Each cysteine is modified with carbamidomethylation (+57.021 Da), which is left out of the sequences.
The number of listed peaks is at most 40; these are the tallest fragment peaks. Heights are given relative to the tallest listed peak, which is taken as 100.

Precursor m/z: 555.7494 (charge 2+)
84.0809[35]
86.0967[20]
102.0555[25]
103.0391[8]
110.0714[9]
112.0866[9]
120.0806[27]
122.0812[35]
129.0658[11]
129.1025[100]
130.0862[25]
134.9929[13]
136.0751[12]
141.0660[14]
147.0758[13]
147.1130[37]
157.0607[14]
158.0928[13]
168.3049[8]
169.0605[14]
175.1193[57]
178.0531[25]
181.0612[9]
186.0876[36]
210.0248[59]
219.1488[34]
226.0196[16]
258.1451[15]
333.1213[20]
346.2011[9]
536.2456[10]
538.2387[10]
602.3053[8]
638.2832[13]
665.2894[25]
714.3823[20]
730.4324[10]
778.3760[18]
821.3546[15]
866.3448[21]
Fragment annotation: 147.1130 y1 +K, 536.2456 y4 +NM[Oxidation]Q, 665.2894 y5 +E, 778.3760 y6 +L, 186.0876 b2 +AN, 333.1213 b3 +M[Oxidation], 129.1025 y1-H2O, 130.0862 y1-NH3, 258.1451 y2-NH3, 169.0605 b2-NH3, 158.0928 a2, 84.0809 immonium K-NH3, 86.0967 immonium L/I, 102.0555 immonium E
Matches: {"ANM[Oxidation]LENM[Oxidation]QK": "99%"}
Molecular formula: C43H75N13O17S2; Error: -0.3 ppm; Share of listed intensity explained: 45%; Bond coverage: 5 of 8; Protein match: Cytoplasmic 60S subunit biogenesis factor REI1 (REI1, P38344); Observed mass: 1109.484 Da; Stretches of unproven order: A1-N2, N6-Q8

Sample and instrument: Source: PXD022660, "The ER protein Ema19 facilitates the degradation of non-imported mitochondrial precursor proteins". Organisms in this study: Chlamydomonas reinhardtii and Saccharomyces cerevisiae. Sample conditions: material: cell lysate; medium: full medium with 2% glucose; extract: GFP-Trap co-immunoprecipitation, on-bead tryptic digest. Enzyme: trypsin. Instrument used: Q Exactive HF. Where isotope peaks gave a fragment's charge, it was converted to its singly charged m/z.